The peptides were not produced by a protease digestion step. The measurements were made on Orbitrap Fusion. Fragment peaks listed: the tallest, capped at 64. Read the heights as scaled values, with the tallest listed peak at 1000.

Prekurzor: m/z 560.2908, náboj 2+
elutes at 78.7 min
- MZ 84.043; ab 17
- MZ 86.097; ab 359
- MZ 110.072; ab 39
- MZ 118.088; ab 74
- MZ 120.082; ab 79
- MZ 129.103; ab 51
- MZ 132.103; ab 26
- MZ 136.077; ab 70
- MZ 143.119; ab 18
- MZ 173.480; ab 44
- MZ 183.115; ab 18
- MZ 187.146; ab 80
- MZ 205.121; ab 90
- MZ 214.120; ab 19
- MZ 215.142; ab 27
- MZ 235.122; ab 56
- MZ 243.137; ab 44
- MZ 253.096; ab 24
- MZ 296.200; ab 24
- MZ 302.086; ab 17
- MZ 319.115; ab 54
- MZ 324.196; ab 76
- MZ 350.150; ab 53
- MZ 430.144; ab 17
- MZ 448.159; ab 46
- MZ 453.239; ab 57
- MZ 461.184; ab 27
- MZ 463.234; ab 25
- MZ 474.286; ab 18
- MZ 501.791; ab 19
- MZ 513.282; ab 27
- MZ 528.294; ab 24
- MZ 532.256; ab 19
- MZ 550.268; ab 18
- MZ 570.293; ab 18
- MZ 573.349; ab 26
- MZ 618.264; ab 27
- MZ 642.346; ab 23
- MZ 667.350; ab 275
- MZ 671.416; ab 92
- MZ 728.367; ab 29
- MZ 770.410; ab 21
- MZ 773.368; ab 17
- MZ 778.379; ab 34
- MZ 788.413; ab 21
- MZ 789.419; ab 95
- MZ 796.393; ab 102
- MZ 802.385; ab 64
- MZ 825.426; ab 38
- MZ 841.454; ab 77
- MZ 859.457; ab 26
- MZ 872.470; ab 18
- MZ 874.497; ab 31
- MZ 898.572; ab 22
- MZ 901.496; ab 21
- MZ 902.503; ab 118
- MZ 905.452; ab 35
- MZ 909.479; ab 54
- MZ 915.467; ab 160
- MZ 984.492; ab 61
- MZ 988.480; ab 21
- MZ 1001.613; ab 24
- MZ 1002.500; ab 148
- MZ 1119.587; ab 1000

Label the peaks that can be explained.
118.088  y1
205.121  y2
570.293  y5
667.350  y6
796.393  y7
909.479  y8
324.196  b3
453.239  b4
802.385  b7
915.467  b8
1002.500  b9
778.379  y7-H2O
984.492  b9-H2O
183.115  a2
296.200  a3
1119.587  prec
350.150  internal PHD
463.234  internal PHDI
550.268  internal PHDIS
86.097  imm L/I
110.072  imm H

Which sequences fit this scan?
[Gln->pyro-Glu]-QVIEPHDISV (prob. 99%)